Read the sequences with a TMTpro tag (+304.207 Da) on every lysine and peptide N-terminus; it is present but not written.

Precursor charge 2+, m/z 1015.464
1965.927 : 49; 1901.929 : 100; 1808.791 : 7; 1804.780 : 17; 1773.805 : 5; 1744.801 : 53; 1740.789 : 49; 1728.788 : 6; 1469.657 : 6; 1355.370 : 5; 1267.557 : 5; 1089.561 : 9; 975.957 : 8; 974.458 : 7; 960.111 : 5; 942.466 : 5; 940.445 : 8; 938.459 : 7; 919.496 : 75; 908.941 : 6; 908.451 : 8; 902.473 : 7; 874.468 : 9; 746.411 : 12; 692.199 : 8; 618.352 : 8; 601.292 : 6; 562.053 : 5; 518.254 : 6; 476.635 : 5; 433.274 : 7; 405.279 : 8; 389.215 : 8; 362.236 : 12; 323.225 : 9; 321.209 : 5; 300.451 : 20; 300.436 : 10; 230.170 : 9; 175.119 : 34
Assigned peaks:
  175.119 y1
  389.215 y3
  518.254 y4
  362.236 b1
  433.274 b2
  618.352 b4
  746.411 b5
  874.468 b6
  1089.561 b8
  1740.789 b13
  601.292 y5-CH4SO
  405.279 a2
Sequence: GAGQQQSQEM[Oxidation]M[Oxidation]EVDR, probability 99%
Mods: oxidation on M10 and oxidation on M11 | Monoisotopic mass: 2028.9165 Da | Measured neutral mass: 2028.913 Da | Residues the ladder does not order: G3-Q4, S7-Q8, E9-M11

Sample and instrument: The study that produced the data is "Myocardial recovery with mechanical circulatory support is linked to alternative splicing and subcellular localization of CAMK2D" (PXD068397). Species of origin: Homo sapiens. The peptides come from proteins digested with trypsin. Acquired on Q Exactive HF-X. Fragments with a clear isotope pattern were recalculated as singly charged ions.